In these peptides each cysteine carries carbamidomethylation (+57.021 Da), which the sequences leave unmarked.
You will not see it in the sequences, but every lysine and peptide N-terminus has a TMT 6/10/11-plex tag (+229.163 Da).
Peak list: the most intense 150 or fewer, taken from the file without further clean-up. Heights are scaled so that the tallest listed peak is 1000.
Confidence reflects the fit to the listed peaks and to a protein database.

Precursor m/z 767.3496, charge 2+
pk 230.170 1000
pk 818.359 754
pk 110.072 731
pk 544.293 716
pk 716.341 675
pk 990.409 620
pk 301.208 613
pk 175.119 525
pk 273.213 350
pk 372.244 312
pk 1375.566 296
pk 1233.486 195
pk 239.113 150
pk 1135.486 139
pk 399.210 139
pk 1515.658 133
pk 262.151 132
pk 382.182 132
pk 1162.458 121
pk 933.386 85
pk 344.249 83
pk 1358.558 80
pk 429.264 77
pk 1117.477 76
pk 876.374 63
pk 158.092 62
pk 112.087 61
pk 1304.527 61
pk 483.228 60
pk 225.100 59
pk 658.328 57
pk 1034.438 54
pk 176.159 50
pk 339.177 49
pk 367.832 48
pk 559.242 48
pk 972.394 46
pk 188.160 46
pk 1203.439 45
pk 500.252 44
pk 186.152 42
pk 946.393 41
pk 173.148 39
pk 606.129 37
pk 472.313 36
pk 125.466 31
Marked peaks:
110.072 immonium H
112.087 immonium R-17
158.092 y1-17
175.119 y1
225.100 int HS
230.170 tag ion
239.113 int TH
262.151 y2
273.213 a1
301.208 b1
344.249 a2
372.244 b2
382.182 y3-17
399.210 y3
429.264 b3
483.228 y4-17
500.252 y4
544.293 b4
658.328 y6
716.341 b6
818.359 y7
876.374 b7
933.386 b8
972.394 y9-18
990.409 y9
1034.438 b9
1117.477 b10-18
1135.486 b10
1162.458 y11
1233.486 y12
ID: AAGDGDCGTTHSR
Confidence in the match: firm, 99%
Other possibilities: none
Mods: only the fixed ones | Elemental formula: C56[13C]4H97N20[15N]O24S | Matched intensity: 88% | Cleavages seen: 11 of 12 | Protein: Triokinase/FMN cyclase (TKFC, Q3LXA3) | Residues: 398-410 | Taxon: Homo sapiens | Observed mass: 1532.685 Da | Residues whose order the peaks leave open: G5-D6

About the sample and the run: The material is from Homo sapiens. Secretome or cell samples prepared by SP3 with trypsin/LysC digestion, TMT or TMTpro labelling, and high-pH reversed-phase fractionation. Nano-LC C18 (50 cm) separation, data-dependent HCD on Q Exactive or Orbitrap Fusion Lumos. Sample details: strain: HepaRG. The protein sample was treated with trypsin for digestion.